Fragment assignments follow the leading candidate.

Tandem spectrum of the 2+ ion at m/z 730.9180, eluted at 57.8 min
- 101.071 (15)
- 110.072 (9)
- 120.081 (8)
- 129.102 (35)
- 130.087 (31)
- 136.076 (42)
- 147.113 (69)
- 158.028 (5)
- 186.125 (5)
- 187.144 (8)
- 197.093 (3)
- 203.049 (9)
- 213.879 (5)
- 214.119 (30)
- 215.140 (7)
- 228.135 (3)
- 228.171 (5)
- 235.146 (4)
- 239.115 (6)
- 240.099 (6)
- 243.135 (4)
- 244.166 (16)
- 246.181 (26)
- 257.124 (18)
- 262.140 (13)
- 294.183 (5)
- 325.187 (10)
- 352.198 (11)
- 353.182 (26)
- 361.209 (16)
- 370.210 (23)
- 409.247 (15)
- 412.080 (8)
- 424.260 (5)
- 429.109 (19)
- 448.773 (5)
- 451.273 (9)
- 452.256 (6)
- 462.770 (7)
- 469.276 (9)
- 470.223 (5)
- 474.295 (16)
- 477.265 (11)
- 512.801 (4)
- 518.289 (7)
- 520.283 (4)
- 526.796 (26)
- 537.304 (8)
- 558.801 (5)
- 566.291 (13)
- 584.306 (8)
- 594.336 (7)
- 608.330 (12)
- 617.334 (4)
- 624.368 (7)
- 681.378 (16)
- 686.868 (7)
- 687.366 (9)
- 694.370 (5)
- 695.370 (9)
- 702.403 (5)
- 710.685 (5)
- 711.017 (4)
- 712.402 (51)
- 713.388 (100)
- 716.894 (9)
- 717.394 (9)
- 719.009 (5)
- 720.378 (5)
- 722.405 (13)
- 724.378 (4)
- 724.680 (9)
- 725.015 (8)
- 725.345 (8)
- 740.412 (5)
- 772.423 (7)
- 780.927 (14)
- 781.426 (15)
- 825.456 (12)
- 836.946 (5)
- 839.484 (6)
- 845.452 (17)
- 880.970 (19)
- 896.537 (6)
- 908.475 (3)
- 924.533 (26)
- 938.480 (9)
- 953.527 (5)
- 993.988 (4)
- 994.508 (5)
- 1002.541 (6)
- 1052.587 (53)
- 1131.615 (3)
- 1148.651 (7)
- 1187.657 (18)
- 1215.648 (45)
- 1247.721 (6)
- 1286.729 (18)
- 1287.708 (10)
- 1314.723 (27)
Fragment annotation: 147.11: y1, 246.18: y2, 409.25: y3, 537.30: y4, 1148.65: y9, 1247.72: y10, 624.37: y10^2+, 681.38: y11^2+, 214.12: b2, 825.46: b7, 924.53: b8, 462.77: b8^2+, 1052.59: b9, 526.80: b9^2+, 1215.65: b10, 608.33: b10^2+, 1314.72: b11, 129.10: y1-H2O, 130.09: y1-NH3, 228.17: y2-H2O, 520.28: y4-NH3, 1131.62: y9-NH3, 197.09: b2-NH3, 694.37: b6-H2O, 518.29: b9-NH3^2+, 186.13: a2, 896.54: a8, 1187.66: a10, 1286.73: a11, 722.41: precursor-NH3^2+, 101.07: imm(Q), 136.08: imm(Y)
Putative peptide: VNVNERLVQYVK, 99%
Chemical formula: C65H109N19O19; Calculated mass: 1459.8147 Da; Backbone bonds with an ion: 8 of 11; Protein's organism: Mus musculus; Order not fixed by the main ion series: N4-L7

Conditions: Source species: Mus musculus. Peptides were produced with trypsin as the protease. Instrument = Q Exactive HF; fragmentation = HCD.